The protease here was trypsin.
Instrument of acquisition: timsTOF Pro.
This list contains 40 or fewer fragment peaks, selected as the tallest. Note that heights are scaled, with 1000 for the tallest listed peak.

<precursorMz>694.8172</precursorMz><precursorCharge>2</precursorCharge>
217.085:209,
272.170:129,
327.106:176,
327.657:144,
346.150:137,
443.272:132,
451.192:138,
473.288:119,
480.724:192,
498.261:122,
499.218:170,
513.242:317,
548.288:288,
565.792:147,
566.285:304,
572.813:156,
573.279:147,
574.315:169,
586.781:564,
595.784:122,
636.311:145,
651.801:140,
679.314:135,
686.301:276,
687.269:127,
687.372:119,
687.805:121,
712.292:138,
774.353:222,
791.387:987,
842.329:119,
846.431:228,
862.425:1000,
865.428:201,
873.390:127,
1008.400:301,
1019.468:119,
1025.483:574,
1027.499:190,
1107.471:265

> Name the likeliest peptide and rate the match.
1. SEFYANEAC(pam)KR (secure, 99%)

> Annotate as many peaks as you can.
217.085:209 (b2),
272.170:129 (unassigned),
327.106:176 (unassigned),
327.657:144 (unassigned),
346.150:137 (unassigned),
443.272:132 (unassigned),
451.192:138 (unassigned),
473.288:119 (unassigned),
480.724:192 (unassigned),
498.261:122 (unassigned),
499.218:170 (unassigned),
513.242:317 (y8(2+)),
548.288:288 (y4),
565.792:147 (unassigned),
566.285:304 (unassigned),
572.813:156 (unassigned),
573.279:147 (unassigned),
574.315:169 (unassigned),
586.781:564 (y9(2+)),
595.784:122 (unassigned),
636.311:145 (unassigned),
651.801:140 (unassigned),
679.314:135 (unassigned),
686.301:276 (precursor-17(2+)),
687.269:127 (unassigned),
687.372:119 (unassigned),
687.805:121 (unassigned),
712.292:138 (b6),
774.353:222 (y6-17),
791.387:987 (y6),
842.329:119 (unassigned),
846.431:228 (unassigned),
862.425:1000 (y7),
865.428:201 (unassigned),
873.390:127 (unassigned),
1008.400:301 (unassigned),
1019.468:119 (unassigned),
1025.483:574 (y8),
1027.499:190 (unassigned),
1107.471:265 (unassigned)

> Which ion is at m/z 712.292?
m/z 712.292 is assigned as b6, that is, the first 6 residues (SEFYAN), charge 1+.